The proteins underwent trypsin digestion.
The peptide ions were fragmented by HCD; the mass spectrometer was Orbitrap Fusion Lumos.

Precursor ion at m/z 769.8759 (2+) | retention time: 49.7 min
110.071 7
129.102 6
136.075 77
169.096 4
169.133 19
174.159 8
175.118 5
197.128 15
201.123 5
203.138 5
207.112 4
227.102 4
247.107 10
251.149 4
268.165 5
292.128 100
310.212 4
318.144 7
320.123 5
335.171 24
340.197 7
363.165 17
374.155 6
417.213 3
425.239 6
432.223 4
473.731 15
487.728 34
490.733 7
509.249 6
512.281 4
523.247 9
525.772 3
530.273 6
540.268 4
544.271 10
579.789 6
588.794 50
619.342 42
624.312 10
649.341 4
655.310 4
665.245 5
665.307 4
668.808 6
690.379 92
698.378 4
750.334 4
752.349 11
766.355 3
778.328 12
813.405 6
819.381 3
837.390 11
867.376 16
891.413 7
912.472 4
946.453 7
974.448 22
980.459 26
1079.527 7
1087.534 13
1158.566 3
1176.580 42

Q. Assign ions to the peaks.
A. y2 +IA (203.138); y3 +H (340.197); y5 +TA (512.281); y6 +H (649.341); y7 +C (752.349); y8 +D (867.376); y9 +L (980.459); y9++ (490.733); y10 +V (1079.527); y10++ (540.268); y11 +P (1176.580); y11++ (588.794); y12++ +A (624.312); b3 +AGY (292.128); b4 +A (363.165); b13++ (668.808); y11-H2O (1158.566); y11-H2O++ (579.789); a4 (335.171); int(AP) (169.096); int(PV-CO) (169.133); int(PV) (197.128); int(HI) (251.149); int(APV) (268.165); int(PVL) (310.212); int(PVLD) (425.239); int(PVLDCH) (665.307); immonium H (110.071); immonium Y (136.075)

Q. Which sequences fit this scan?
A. AGYAPVLDCHTAHIA
Certainty: 99%